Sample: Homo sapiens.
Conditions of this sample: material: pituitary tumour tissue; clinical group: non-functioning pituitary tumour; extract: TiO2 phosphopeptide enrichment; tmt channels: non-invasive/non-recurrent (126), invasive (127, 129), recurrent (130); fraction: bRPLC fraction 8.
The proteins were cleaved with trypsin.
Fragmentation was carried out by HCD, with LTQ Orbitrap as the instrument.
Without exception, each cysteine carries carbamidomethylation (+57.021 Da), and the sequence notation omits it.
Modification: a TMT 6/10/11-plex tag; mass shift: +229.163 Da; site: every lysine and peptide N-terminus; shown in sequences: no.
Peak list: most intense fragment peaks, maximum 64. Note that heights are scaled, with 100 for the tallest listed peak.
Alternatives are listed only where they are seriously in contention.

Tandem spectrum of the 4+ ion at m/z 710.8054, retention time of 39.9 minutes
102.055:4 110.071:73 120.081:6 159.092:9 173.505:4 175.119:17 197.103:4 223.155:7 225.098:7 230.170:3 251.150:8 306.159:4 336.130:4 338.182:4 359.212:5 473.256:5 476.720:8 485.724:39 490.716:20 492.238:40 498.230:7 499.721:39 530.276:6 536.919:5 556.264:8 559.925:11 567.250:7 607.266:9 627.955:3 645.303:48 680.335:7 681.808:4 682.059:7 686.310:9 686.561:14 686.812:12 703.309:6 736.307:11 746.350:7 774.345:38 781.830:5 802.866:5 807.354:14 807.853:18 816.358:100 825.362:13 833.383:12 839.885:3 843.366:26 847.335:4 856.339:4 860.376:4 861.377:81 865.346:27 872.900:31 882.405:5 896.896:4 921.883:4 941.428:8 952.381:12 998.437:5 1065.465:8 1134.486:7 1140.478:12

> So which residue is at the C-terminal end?
R = arginine.

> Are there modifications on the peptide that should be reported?
Affirmative: phosphorylation on S13.

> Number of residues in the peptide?
The peptide has 21 residues.

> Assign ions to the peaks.
y1 (175.119), y2 (306.159), y3 (492.238), y4 (607.266), y5 (736.307), y6 (865.346), y7 (952.381), y8 (1065.465), y14++ (921.883), b1 (359.212), b2 (473.256), b3 (530.276), b4 (645.303), b5 (774.345), b6 (861.377), b7 (998.437), b7++ (499.721), b8++ (556.264), b12+++ (536.919), y6-H2O (847.335), y9-H3PO4 (1134.486), y11-H3PO4++ (703.309), y13-H3PO4++ (816.358), y13-H2O++ (856.339), y14-H3PO4++ (872.900), y15-H3PO4++ (941.428), b6-H2O (843.366), b7-H2O++ (490.716), a5 (746.350), a6 (833.383), prec-H3PO4++++ (686.310), internal SH-CO (197.103), internal HL-CO (223.155), internal SH (225.098), internal HL (251.150), internal SHL (338.182), internal PERD (498.230), imm. E (102.055), imm. H (110.071), imm. W (159.092), intact tag (230.170), prec-H3PO4++++ 13C (686.561), prec-H3PO4++++ 13C2 (686.812)

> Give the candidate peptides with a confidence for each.
ENGDESHLPERDS[+79.9663]LSEEDWMR (prob. 99%)

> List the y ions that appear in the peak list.
y1, y2, y3, y4, y5, y6, y7, y8 and y14.

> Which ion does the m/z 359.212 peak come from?
The identity of the m/z 359.212 peak is b1: the first residue (E), charge 1+.